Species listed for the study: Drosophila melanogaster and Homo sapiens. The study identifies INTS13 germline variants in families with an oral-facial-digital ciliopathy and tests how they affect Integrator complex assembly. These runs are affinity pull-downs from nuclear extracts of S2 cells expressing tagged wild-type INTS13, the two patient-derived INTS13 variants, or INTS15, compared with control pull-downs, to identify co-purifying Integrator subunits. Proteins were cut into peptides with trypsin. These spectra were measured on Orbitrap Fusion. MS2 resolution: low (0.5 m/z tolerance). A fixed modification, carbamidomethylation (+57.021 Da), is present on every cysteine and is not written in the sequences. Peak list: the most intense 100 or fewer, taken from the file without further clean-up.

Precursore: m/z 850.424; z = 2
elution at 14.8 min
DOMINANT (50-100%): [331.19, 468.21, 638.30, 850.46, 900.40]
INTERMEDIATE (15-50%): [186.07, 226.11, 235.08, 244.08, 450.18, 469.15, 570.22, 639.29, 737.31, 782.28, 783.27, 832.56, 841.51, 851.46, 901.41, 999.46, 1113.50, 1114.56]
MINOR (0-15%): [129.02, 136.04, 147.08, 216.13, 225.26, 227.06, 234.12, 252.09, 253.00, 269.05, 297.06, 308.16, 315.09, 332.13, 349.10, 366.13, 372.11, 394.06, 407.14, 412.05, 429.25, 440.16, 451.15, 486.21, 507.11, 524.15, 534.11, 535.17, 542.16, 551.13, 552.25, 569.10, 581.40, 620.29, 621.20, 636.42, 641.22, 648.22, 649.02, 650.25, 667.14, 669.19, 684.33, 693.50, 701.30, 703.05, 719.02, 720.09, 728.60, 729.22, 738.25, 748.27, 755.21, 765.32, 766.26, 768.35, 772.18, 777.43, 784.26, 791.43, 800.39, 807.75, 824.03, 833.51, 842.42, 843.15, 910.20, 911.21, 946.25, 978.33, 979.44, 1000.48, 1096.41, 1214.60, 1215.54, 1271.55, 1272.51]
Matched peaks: y1+ at 147.08, y2+ at 234.12, y3+ at 331.19, y4+ at 468.21, y5+ at 581.40, y6+ at 638.30, y7+ at 737.31, y8+ at 900.40, y9+ at 999.46, y10+ at 1113.50, y11+ at 1214.60, y12+ at 1271.55, y12++ at 636.42, y13++ at 693.50, b2+ at 244.08, b3+ at 315.09, b4+ at 429.25, b5+ at 486.21, b7+ at 701.30, b8+ at 800.39, y1-H2O+ at 129.02, y4-H2O+ at 450.18, y6-H2O+ at 620.29, y10-NH3+ at 1096.41, b3-H2O+ at 297.06, b4-NH3+ at 412.05, b6-H2O+ at 569.10, b6-NH3+ at 570.22, b8-H2O+ at 782.28, b8-NH3+ at 783.27, b9-NH3+ at 946.25, precursor-H2O++ at 841.51, imm. Y at 136.04, y6+ M+1 at 639.29, y7+ M+1 at 738.25, b8-NH3+ M+1 at 784.26, y8+ M+1 at 901.41, y9+ M+1 at 1000.48, y10+ M+1 at 1114.56, y12+ M+1 at 1272.51
Rank 1: ENANGTNVYVGIHPSK
Confidence: secure
Other contenders: none
Formula: C73H114N22O25 | Calculated monoisotopic mass: 1698.8325 Da | Bonds covered: 14 of 15 | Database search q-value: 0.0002 | From protein: GEO07453p1 (RpL26, Q9VVU2) | Position in protein: 88-103 | Organism: Drosophila melanogaster | Neutral mass: 1698.833 Da | Residues the ladder does not order: E1-N2